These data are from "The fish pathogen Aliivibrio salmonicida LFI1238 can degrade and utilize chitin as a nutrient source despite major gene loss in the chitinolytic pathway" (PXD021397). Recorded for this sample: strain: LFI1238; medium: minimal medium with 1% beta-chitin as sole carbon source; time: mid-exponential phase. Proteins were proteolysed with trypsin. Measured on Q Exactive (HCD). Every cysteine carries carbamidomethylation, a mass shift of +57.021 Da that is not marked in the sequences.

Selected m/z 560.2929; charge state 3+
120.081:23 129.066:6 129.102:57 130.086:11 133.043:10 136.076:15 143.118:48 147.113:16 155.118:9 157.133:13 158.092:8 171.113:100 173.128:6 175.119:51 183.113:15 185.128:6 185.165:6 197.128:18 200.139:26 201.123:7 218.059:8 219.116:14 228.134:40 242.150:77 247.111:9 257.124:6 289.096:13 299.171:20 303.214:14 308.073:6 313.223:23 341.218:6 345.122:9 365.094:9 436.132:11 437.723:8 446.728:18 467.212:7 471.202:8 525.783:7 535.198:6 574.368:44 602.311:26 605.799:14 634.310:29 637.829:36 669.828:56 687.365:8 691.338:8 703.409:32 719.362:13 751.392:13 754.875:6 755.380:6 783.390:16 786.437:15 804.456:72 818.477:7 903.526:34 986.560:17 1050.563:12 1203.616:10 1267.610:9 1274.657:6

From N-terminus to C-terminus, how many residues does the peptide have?
Residue count: 16.

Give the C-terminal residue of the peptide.
Arginine [R].

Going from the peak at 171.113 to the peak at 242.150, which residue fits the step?
Spacing 71.037 -> alanine (A), residue mass 71.037.

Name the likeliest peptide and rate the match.
IGAVAGCM(+15.99)VTEGTIKR
Chance of being right: 99%

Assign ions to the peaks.
b2: 171.11
b3: 242.15
y7: 804.46
y12²⁺: 669.83
y1: 175.12
a2: 143.12
y5: 574.37
internal GAV: 228.13
y12-CH4SO²⁺: 637.83
y8: 903.53
y6: 703.41
y11²⁺: 634.31
y3-NH3²⁺: 200.14
y11-CH4SO²⁺: 602.31
a4: 313.22
internal GAVA: 299.17
y9-CH4SO: 986.56
y15²⁺: 783.39
internal VT-H2O: 183.11
internal M(+15.99)V-CO: 219.12
y2: 303.21
y10²⁺: 605.80
y13²⁺: 719.36
internal AGC: 289.10
y15-CH4SO²⁺: 751.39
y9: 1050.56
internal AGCM(+15.99): 436.13
immonium C(cam): 133.04
y11-CH4SO: 1203.62
internal GCM(+15.99): 365.09
internal M(+15.99)V: 247.11
y11: 1267.61
y1-NH3: 158.09
internal GC: 218.06
y13-CH4SO²⁺: 687.37
y9²⁺: 525.78
internal VT: 201.12
internal GA: 129.07
internal VT-CO: 173.13
y14²⁺ iso1: 755.38
b4: 341.22
y12-CH4SO: 1274.66
y14²⁺: 754.88
internal CM(+15.99): 308.07

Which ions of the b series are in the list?
b2, b3 and b4.

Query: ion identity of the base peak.
For m/z 171.113, the assignment is b2: the first 2 residues (IG), charge 1+.

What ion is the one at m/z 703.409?
That peak, m/z 703.409, is y6: the last 6 residues (EGTIKR), charge 1+.